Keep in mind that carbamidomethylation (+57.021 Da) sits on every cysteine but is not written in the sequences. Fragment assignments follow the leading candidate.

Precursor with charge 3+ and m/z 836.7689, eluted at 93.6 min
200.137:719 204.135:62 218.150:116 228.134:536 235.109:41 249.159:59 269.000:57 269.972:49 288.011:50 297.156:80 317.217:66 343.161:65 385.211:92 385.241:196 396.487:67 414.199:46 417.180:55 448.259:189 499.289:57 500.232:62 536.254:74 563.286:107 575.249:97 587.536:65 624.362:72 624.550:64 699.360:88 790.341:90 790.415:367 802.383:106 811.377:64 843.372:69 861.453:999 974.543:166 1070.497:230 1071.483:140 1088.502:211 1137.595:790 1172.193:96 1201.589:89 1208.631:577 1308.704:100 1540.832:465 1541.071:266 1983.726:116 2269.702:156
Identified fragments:
| m/z | ion |
|---|---|
| 200.137 | a2 |
| 218.150 | y2 |
| 228.134 | b2 |
| 235.109 | internal AY |
| 297.156 | b3-H2O |
| 317.217 | y3 |
| 343.161 | internal NLD |
| 414.199 | internal ANLD |
| 417.180 | internal DMVA |
| 448.259 | y4 |
| 563.286 | y5 |
| 575.249 | b5 |
| 790.415 | y7 |
| 802.383 | b7 |
| 861.453 | y8 |
| 974.543 | y9 |
| 1070.497 | b10-H2O |
| 1071.483 | b10-NH3 |
| 1088.502 | b10 |
| 1137.595 | y10 |
| 1201.589 | b11 |
| 1208.631 | y11 |
Candidates, best first:
- NISMENINTALVAYLANLDMVAK [99%]
Modifications: none; Formula: C109H182N28O35S2; Calculated monoisotopic mass: 2507.2764 Da; Error: +3.4 ppm; Explained intensity: 70%; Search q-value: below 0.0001; From protein: Serine hydroxymethyltransferase (glyA, A0A0B7GS79); Residues: 12-34; Residues whose order the peaks leave open: N1-I2, S3-E5, N6-I7, N8-A10, N17-L18, A22-K23

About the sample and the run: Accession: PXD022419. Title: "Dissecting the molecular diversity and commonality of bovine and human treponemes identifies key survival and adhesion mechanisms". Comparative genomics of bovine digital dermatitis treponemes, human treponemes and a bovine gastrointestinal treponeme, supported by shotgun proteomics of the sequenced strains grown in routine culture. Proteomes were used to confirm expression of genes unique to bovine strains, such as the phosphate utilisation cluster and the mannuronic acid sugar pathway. Recorded for this sample: organism: Treponema phagedenis; material: cell pellet. Enzymatic digestion was performed using trypsin. The mass spectrometer used for acquisition was Q Exactive.